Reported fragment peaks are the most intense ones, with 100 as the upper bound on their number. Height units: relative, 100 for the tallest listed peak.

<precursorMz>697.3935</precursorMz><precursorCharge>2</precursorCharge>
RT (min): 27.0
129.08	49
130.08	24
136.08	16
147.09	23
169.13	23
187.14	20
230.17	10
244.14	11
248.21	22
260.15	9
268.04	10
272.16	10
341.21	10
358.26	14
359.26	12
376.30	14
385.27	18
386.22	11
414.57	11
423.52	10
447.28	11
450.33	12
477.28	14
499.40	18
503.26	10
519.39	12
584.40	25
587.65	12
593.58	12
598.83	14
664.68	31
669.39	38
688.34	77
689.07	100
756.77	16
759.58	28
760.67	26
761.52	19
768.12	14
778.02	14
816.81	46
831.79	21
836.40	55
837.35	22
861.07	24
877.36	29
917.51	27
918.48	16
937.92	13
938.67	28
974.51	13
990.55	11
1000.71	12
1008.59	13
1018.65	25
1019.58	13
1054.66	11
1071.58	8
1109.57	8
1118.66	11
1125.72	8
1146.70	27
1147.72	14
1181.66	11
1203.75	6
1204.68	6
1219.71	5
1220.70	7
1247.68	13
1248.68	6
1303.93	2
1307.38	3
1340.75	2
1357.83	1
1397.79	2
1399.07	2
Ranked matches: {"RQTLLFSATQTK": "99%"}
Modifications: none
Molecular formula: C61H104N18O19
Calculated monoisotopic mass: 1392.7725 Da
Precursor error: -0.0 ppm
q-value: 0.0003
Observed mass: 1392.772 Da
Marked peaks:
ion	m/z
y1	147.09
y2	248.21
y3	376.30
y4	477.28
y9	1008.59
y10	1109.57
b4	499.40
b6	759.58
b8	917.51
b9	1018.65
b10	1146.70
b11	1247.68
y2-H2O	230.17
y11-NH3	1220.70
b9-H2O	1000.71
a1	129.08
a5	584.40
a10	1118.66
a3 or y3-H2O	358.26
parent-H2O(2+)	688.34
b8+i	918.48
b9+i	1019.58
b10+i	1147.72
b11+i	1248.68

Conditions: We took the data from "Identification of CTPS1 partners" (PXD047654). The sample material stems from Homo sapiens. Recorded for this sample: strain: HEK293T; material: cells; extract: GFP-Trap immunoprecipitate, on-bead tryptic digest. Peptides were produced with trypsin as the protease. The peptide ions were fragmented by HCD; the mass spectrometer was Orbitrap Fusion. Fragment masses are of low resolution, good to about 0.5 m/z.